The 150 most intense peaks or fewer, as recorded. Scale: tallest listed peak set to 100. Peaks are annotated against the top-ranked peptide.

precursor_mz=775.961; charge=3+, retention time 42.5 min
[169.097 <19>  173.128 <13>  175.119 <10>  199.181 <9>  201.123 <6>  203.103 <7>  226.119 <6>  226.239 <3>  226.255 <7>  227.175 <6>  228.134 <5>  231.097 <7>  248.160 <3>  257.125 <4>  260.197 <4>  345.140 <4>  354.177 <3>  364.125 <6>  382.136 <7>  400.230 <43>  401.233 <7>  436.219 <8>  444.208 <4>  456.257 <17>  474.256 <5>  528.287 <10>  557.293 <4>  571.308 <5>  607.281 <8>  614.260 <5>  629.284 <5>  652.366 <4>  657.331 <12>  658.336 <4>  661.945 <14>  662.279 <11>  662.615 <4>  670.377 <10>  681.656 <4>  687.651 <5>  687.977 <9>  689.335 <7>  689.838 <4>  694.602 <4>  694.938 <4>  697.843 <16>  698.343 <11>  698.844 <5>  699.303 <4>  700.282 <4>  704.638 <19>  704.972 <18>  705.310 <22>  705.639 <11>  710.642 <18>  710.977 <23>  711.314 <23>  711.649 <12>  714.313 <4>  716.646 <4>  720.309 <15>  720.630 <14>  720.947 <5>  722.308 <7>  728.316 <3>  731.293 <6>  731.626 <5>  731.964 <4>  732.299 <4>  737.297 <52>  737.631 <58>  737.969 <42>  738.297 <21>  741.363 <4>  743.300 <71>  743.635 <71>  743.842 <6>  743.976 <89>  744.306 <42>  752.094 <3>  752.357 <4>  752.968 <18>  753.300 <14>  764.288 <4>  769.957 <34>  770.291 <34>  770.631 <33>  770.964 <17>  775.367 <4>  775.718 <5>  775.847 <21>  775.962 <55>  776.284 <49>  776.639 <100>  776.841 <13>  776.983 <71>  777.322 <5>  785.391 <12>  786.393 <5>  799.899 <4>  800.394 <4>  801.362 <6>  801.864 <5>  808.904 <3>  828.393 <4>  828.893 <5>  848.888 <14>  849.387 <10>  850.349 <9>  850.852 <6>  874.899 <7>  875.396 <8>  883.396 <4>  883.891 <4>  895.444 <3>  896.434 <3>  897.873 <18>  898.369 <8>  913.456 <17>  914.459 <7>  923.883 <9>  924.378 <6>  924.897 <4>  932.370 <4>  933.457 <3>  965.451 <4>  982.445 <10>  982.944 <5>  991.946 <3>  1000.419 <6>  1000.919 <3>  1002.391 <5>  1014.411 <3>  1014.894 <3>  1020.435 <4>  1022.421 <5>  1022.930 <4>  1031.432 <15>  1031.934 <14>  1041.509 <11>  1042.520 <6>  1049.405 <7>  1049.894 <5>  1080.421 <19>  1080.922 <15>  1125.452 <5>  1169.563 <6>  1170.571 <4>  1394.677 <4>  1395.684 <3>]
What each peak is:
175.119  y1
436.219  y4
607.281  y6
722.308  y7
1002.391  y9
694.602  y17+++
382.136  b3
614.260  y11-H3PO4++
728.316  y13-H3PO4++
850.349  y15-H3PO4++
923.883  y16-H3PO4++
364.125  b3-H2O
743.300  precursor-H3PO4+++
769.957  precursor-H2O+++
775.962  precursor+++
694.938  y17+++ isotope
743.635  precursor-H3PO4+++ isotope
743.976  precursor-H3PO4+++ 2nd isotope
744.306  precursor-H3PO4+++ 3rd isotope
770.291  precursor-H2O+++ isotope
770.631  precursor-H2O+++ 2nd isotope
770.964  precursor-H2O+++ 3rd isotope
850.852  y15-H3PO4++ isotope
924.378  y16-H3PO4++ isotope
Proposed sequence: EDHFDEVES(+79.97)RS(+79.97)IDGNSSSR (99%)
Modified residues: phosphorylation on S9 and phosphorylation on S11
Chemical formula: C86H134N28O44P2
Theoretical neutral mass: 2324.8584 Da
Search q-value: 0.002
From protein: At4g31130 (At4g31130, Q9M089)
Protein positions: 169-187
Order not shown by the fragments: E1-D2, F4-R10, S11-I12, G14-N15
Likely interfering peptide: LLSGEAVSSSPQQQQQEQPQR (3+, m/z 775.72): b2 227.175, y3 400.230, y4 528.287, b6 571.308, y5 657.331, b7 670.377, y6 785.391, y7 913.456, y8 1041.509, y9 1169.563, y11 1394.677

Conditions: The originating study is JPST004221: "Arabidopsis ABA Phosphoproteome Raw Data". The origin of the sample is Arabidopsis thaliana. Conditions of this sample: strain: Col-0; genotype: wild type; material: root; treatment: abscisic acid (ABA); dose: 50 µM; time: 0 min; extract: phosphopeptide enrichment (HAMMOC). The peptides result from digestion with trypsin. Precursors were fragmented using HCD; instrument: Q Exactive.